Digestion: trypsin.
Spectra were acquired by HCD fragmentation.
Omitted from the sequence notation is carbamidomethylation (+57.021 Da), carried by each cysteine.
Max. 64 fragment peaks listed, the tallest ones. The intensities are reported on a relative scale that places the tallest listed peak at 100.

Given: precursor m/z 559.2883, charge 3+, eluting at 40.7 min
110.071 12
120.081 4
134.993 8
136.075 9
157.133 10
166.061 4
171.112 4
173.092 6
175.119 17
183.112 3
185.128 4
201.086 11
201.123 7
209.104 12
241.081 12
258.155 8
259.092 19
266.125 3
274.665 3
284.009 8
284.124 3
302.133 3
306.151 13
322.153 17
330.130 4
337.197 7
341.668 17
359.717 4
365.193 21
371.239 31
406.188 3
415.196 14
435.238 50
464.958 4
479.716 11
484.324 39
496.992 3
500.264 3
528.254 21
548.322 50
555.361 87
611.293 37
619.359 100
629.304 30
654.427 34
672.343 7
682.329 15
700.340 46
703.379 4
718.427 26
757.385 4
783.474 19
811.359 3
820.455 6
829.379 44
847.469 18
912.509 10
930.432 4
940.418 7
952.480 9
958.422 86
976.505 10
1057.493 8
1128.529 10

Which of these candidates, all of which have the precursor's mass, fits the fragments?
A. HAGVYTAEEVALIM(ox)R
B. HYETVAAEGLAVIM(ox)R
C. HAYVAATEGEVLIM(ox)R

Answer A: HAGVYTAEEVALIM(ox)R. Matches (b and y ions) = 22 for A, 7 for B and 7 for C.

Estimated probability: 0.99
Peak labels:
y5	619.359
y5-CH4SO	555.361
b9	958.422
y3	435.238
y4	548.322
b7	700.340
b8	829.379
y4-CH4SO	484.324
b6-H2O	611.293
y6-CH4SO	654.427
y3-CH4SO	371.239
b6	629.304
y6	718.427
b5	528.254
b4	365.193
y7-CH4SO	783.474
int. EE	259.092
y7	847.469
y2	322.153
b7-H2O^2	341.668
y1	175.119
b7-H2O	682.329
b8^2	415.196
b6-H2O^2	306.151
b2	209.104
imm(H)	110.071
int. EE-H2O	241.081
int. AE	201.086
b9^2	479.716
b11	1128.529
y8-CH4SO	912.509
y8	976.505
int. AL-CO	157.133
imm(Y)	136.075
b10	1057.493
y2-CH4SO	258.155
a7	672.343
b9-H2O	940.418
a4	337.197
int. TA	173.092
int. AEE	330.130
a9	930.432
int. AL	185.128
int. VA	171.112
y6^2	359.717
a5	500.264
y4^2	274.665
int. TAE	302.133
int. TAE-H2O	284.124
b3	266.125
b8-H2O^2	406.188